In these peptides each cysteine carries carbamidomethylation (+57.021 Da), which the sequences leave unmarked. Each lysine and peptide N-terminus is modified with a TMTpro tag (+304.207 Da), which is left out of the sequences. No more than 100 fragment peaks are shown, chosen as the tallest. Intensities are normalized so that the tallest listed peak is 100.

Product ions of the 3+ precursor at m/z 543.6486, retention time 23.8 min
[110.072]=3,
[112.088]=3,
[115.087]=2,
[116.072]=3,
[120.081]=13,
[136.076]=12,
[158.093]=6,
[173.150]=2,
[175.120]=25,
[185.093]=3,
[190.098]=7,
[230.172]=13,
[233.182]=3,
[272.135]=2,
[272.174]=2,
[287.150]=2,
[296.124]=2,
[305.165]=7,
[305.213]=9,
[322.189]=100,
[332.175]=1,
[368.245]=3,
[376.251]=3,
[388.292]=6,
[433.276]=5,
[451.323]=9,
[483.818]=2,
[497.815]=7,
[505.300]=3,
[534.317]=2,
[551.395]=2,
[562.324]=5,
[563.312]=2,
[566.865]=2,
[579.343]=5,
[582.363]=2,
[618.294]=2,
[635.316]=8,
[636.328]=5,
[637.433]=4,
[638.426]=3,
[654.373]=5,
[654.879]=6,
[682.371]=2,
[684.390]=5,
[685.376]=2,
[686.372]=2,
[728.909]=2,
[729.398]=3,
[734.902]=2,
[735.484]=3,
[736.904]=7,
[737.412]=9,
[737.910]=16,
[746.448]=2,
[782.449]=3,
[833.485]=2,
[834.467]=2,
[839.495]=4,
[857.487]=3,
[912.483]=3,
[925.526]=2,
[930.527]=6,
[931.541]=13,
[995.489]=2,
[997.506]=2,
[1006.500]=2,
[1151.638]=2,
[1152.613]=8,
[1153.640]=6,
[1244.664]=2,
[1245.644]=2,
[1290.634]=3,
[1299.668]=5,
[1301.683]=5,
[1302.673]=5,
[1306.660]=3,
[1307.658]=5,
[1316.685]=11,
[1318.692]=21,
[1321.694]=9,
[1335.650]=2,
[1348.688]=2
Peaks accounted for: 175.120 [y1+ +R]; 322.189 [y2+ +F]; 635.316 [y5+ +PTD]; 534.317 [y6++ +K]; 433.276 [b1+ +Q]; 562.324 [b2+ +E]; 497.815 [b3++ +K]; 654.373 [b6++ +PTD]; 158.093 [y1-NH3+]; 305.165 [y2-NH3+]; 618.294 [y5-NH3+]; 112.088 [imm(R-NH3)]; 120.081 [imm(F)]; 654.879 [b6++ M+1]
Rank 1: QEKPTDFR
ID confidence: 90%
Competing matches: -
PTMs: only the fixed ones; Chemical formula: C60[13C]14H119N15[15N]4O21; Theoretical neutral mass: 1627.9179 Da; Bond coverage: 5 of 7; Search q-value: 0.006; Protein's organism: Mus musculus

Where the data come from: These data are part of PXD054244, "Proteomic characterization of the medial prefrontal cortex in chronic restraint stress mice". Sample origin: Mus musculus. Sample details: material: medial prefrontal cortex. The proteins were cleaved with trypsin. Tandem mass spectra were obtained on Orbitrap Fusion Lumos.